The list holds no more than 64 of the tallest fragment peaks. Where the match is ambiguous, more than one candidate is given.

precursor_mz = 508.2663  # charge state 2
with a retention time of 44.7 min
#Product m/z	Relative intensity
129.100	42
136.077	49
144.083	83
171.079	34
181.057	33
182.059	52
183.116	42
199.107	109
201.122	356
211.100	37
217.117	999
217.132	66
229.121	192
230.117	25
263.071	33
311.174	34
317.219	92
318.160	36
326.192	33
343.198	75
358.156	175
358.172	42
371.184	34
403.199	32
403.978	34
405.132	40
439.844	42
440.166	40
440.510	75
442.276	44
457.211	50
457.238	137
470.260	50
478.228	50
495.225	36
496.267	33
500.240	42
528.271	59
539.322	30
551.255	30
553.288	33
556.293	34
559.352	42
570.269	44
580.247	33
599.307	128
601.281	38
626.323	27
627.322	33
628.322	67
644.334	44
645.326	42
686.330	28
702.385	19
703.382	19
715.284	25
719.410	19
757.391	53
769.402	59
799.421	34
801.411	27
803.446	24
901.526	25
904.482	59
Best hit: DLEVVAATPT, near certain, 98%
Chemical formula: C44H74N10O17
Bonds covered: 7 of 9
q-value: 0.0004
Precursor neutral mass: 1014.518 Da
Ion assignments:
- 217.117: y2
- 201.122: a2
- 229.121: b2
- 358.156: b3
- 457.238: b4
- 199.107: y2-H2O
- 343.198: internal-VAAT
- 769.402: y8-H2O
- 318.160: y3
- 556.293: b5
- 799.421: b8
- 371.184: y4-H2O
- 627.322: b6

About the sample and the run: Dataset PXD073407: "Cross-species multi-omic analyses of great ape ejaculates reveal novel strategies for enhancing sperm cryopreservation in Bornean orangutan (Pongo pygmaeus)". The study covers Pan troglodytes and Pongo pygmaeus. The peptides come from proteins digested with trypsin. Instrument used: Orbitrap Fusion.